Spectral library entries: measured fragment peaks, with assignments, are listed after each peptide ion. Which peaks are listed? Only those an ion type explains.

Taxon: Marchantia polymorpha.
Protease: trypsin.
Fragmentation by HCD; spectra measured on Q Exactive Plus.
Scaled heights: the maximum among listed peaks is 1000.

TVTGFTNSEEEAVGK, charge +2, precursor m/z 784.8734
120.081[276] [immonium F]
129.102[118] [y1-H2O]
130.086[56] [y1-NH3]
147.113[92] [y1]
159.076[81] [internal-TG]
173.128[1000] [a2]
201.123[625] [b2]
204.134[437] [y2]
216.097[35] [internal-TN]
249.123[46] [internal-FT]
258.146[40] [internal-VTG]
288.134[50] [internal-TGF-H2O]
302.170[97] [b3]
303.202[98] [y3]
306.145[107] [internal-TGF]
341.181[66] [b4-H2O]
359.193[55] [b4]
374.240[106] [y4]
407.191[42] [internal-TGFT]
488.251[58] [b5-H2O]
503.282[93] [y5]
596.780[41] [y11-H2O^2+]
625.277[43] [y12-H2O^2+]
632.318[80] [y6]
675.809[82] [y13-H2O^2+]
684.813[100] [y13^2+]
761.361[89] [y7]
775.865[117] [parent-H2O^2+]
848.393[237] [y8]
962.436[267] [y9]
1063.487[532] [y10]
1210.560[123] [y11]
1267.574[288] [y12]
1350.599[40] [y13-H2O]
1351.592[50] [y13-NH3]
1368.627[440] [y13]
Confidence in the match: 99%

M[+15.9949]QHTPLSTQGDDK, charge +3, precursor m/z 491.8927
101.071[281] [immonium Q]
110.071[245] [immonium H]
129.102[805] [y1-H2O]
130.086[262] [y1-NH3]
147.112[702] [y1]
173.128[422] [internal-LS-CO]
189.086[101] [y3^2+]
201.123[108] [internal-LS]
212.103[92] [b2-CH4SO]
230.112[111] [internal-TQ]
239.113[94] [internal-HT]
257.605[100] [b4^2+]
262.139[943] [y2]
297.127[157] [b5-H2O^2+]
301.114[112] [internal-QGD]
306.133[189] [b5^2+]
362.674[92] [b6^2+]
377.162[89] [y3]
413.158[198] [b3]
434.186[675] [y4]
486.210[101] [parent-NH3^3+]
496.197[108] [b4-H2O]
514.208[495] [b4]
544.234[122] [y5-H2O]
545.220[534] [y5-NH3]
562.245[288] [y5]
663.293[499] [y6]
724.340[209] [b6]
750.325[1000] [y7]
793.361[188] [b7-H2O]
863.401[105] [y8]
Confidence in the match: 99%

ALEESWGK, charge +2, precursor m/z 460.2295
102.055[57] [immonium E]
129.102[67] [y1-H2O]
130.086[32] [y1-NH3]
147.112[69] [y1]
157.133[1000] [a2]
159.092[105] [immonium W]
185.128[318] [b2]
186.124[31] [y2-H2O]
187.107[30] [y2-NH3]
199.071[33] [internal-ES-H2O]
204.134[233] [y2]
215.139[53] [internal-LE-CO]
217.081[19] [internal-ES]
241.081[30] [internal-EE-H2O]
243.133[34] [internal-LE]
246.124[23] [internal-SW-CO]
259.092[22] [internal-EE]
274.118[41] [internal-SW]
314.170[15] [b3]
328.113[57] [internal-EES-H2O]
346.122[44] [internal-EES]
390.212[147] [y3]
424.707[18] [y7^2+]
477.245[186] [y4]
588.278[55] [y5-H2O]
606.286[203] [y5]
717.318[154] [y6-H2O]
735.329[607] [y6]
848.415[43] [y7]
Confidence in the match: 99%

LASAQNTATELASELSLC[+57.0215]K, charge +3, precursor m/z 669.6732
101.071[82] [immonium Q]
102.055[331] [immonium E]
129.102[76] [y1-H2O]
130.086[81] [y1-NH3]
133.043[105] [immonium C(cam)]
147.112[180] [y1]
157.133[336] [a2]
159.075[94] [internal-AS]
185.128[366] [b2]
189.086[56] [internal-SE-CO]
213.086[84] [internal-TE-H2O]
217.081[114] [internal-SE]
231.096[104] [internal-TE]
254.149[71] [b3-H2O]
272.160[79] [b3]
274.121[62] [internal-LC[+57.0215]]
287.133[68] [internal-SAQ]
307.142[625] [y2]
325.185[70] [b4-H2O]
330.165[55] [internal-SEL]
420.226[203] [y3]
471.255[90] [b5]
507.258[651] [y4]
585.293[57] [b6]
620.342[493] [y5]
686.344[90] [b7]
739.368[76] [b8-H2O]
740.356[80] [b8-NH3]
749.385[265] [y6]
757.381[123] [b8]
818.397[73] [y7-H2O]
836.414[1000] [y7]
840.414[187] [b9-H2O]
841.406[78] [b9-NH3]
889.441[111] [y8-H2O]
907.452[718] [y8]
969.459[289] [b10-H2O]
970.447[157] [b10-NH3]
987.470[431] [b10]
1020.538[230] [y9]
1149.569[69] [y10]
1250.634[107] [y11]
Confidence in the match: 99%